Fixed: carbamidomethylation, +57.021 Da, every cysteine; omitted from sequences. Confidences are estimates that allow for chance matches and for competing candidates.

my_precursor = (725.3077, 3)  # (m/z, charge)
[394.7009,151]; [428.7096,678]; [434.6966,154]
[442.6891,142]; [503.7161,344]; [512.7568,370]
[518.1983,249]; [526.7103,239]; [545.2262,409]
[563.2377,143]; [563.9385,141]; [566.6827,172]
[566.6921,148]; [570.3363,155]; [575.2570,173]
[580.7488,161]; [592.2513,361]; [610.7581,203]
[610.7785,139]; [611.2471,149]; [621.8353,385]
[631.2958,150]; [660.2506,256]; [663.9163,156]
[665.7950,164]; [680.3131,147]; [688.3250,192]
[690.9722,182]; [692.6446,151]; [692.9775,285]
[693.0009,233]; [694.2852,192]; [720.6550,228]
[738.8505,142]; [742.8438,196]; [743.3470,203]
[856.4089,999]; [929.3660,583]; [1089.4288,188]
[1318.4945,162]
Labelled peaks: {"y7(2+)": 428.7096, "y9(2+)": 512.7568, "b9-H3PO4(2+)": 526.7103, "b9-H2O(2+)": 566.6921, "b5-H3PO4": 592.2513, "b11-H3PO4(2+)": 610.7581, "y5": 631.2958, "prec-H3PO4(3+)": 692.6446, "prec-H3PO4(3+) M+1": 692.9775, "y13(2+)": 742.8438, "y13(2+) M+1": 743.3470, "y7": 856.4089, "b11": 1318.4945}
What it could be:
* AKT[Phospho]QT[Phospho]PPVS[Phospho]PAPQPTEER	tentative
Precursor neutral mass: 2172.901 Da

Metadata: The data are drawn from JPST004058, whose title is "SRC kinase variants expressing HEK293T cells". The analysed material came from Homo sapiens. Experimental condition: strain: HEK293T; material: cell lysate; extract: TiO2 phosphopeptide enrichment. The enzyme used for digestion was trypsin.